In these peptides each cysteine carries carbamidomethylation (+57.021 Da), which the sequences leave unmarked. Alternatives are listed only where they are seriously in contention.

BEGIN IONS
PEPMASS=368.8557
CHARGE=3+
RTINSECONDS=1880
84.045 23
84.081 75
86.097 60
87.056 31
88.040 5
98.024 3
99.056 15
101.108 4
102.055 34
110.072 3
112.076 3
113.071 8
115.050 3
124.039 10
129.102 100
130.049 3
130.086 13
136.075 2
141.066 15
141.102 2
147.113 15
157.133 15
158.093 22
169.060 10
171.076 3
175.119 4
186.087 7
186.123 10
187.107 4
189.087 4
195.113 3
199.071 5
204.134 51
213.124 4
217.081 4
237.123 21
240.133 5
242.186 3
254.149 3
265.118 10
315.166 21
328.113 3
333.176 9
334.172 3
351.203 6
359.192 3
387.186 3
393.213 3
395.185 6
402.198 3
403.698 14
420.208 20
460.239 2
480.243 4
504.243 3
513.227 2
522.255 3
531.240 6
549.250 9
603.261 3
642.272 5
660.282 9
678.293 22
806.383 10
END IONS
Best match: NAIKEESEGK, probability 0.99
Theoretical neutral mass: 1103.5459 Da; Precursor error: -0.5 ppm; Bond coverage: 8 of 9; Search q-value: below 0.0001; Observed mass: 1103.545 Da; Order taken from the database: N1-A2
What each peak is: 147.11 [y1], 204.13 [y2], 333.18 [y3], 420.21 [y4], 549.25 [y5], 678.29 [y6], 806.38 [y7], 403.70 [y7^2+], 460.24 [y8^2+], 186.09 [b2], 129.10 [y1-18], 130.09 [y1-17], 186.12 [y2-18], 187.11 [y2-17], 315.17 [y3-18], 402.20 [y4-18], 531.24 [y5-18], 660.28 [y6-18], 395.19 [y7-17^2+], 169.06 [b2-17], 334.17 [b6-18^2+], 87.06 [a1], 158.09 [a2], 189.09 [internal-ES-28], 199.07 [internal-ES-18], 217.08 [internal-ES], 242.19 [internal-IK], 387.19 [internal-KEE], 84.05 [immonium E-18], 84.08 [immonium K-17], 86.10 [immonium L/I], 101.11 [immonium K], 102.06 [immonium E]

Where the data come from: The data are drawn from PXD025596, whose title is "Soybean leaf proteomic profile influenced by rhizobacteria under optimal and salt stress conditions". The biological source of the sample is Glycine max. Leaf protein extracted with a plant total protein kit after methanol/acetone washes, tryptic digestion, shotgun LC-MS/MS on Orbitrap, Mascot search against soybean RefSeq. Conditions of this sample: material: leaf; setting: growth chamber, vermiculite; time: 28 days after planting. Protease for the digest: trypsin. The mass spectrometer was Q Exactive HF.